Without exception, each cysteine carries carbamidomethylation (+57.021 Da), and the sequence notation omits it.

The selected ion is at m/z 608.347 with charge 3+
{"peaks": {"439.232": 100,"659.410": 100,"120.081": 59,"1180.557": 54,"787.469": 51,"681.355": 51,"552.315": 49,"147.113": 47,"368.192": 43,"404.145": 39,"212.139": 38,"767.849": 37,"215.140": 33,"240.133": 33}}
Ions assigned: 147.113 y1 +K | 659.410 y6 | 787.469 y7 +Q | 240.133 b2 +[Delta:H(2)C(2)]-NV | 368.192 b3 +Q | 439.232 b4 +A | 552.315 b5 +L | 681.355 b6 +E | 212.139 a2
Hits: {"[Delta:H(2)C(2)]-NVQALEIELQSQLALK": "fairly high, 90%"}
Mods: an acetaldehyde adduct on the N-terminus
Monoisotopic mass: 1822.0200 Da
Bonds covered: 8 of 15
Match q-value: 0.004
Order taken from the database: N1-V2, I7-L9, S11-L15

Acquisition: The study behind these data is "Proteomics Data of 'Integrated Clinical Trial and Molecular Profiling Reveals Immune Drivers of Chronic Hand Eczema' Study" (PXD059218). Species: Homo sapiens. Cleavage enzyme: trypsin. The measurements used Orbitrap Exploris 480 as the mass spectrometer and HCD for fragmentation.